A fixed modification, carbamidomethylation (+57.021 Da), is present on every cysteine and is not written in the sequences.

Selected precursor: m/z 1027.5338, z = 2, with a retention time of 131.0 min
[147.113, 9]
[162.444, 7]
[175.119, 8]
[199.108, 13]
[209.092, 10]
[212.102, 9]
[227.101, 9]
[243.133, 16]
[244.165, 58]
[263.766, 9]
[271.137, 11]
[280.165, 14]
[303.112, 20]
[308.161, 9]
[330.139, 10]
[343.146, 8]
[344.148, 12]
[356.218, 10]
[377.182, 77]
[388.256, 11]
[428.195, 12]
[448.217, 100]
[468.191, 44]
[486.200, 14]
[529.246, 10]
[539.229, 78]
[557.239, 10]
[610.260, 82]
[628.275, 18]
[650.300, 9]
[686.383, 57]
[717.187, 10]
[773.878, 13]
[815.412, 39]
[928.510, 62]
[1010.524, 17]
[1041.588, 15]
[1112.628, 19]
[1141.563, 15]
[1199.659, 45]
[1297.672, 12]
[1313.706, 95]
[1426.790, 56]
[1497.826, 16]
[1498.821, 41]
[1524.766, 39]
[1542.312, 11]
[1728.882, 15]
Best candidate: EPVCAALNSAILESQNLPK [0.99]
Theoretical neutral mass: 2053.0514 Da; Error: +0.8 ppm; Bonds covered: 13 of 18; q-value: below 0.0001; Protein's organism: Mus musculus
Assignments: 147.11 = y1 | 199.11 = a2 | 209.09 = b2-H2O | 227.10 = b2 | 243.13 = int. LE | 244.17 = y2 | 303.11 = int. CAA | 308.16 = b3-H2O | 330.14 = int. SQN | 356.22 = int. ILE | 428.20 = int. PVCA | 468.19 = b4-H2O | 486.20 = b4 | 529.25 = a5 | 539.23 = b5-H2O | 557.24 = b5 | 610.26 = b6-H2O | 628.28 = b6 | 686.38 = y6 | 928.51 = y8 | 1041.59 = y9 | 1112.63 = y10 | 1199.66 = y11 | 1313.71 = y12 | 1426.79 = y13 | 1497.83 = y14 | 1728.88 = y16

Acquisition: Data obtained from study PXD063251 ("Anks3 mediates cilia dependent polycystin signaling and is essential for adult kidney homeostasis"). Species sampled: Mus musculus. The sample: strain: Pkd1 flox/flox; Pax8rtTA; TetOCre; material: primary kidney cell culture; extract: anti-Anks3 immunoprecipitate, 75 kDa gel band. Peptides were produced with trypsin as the protease. Which instrument? Q Exactive Plus.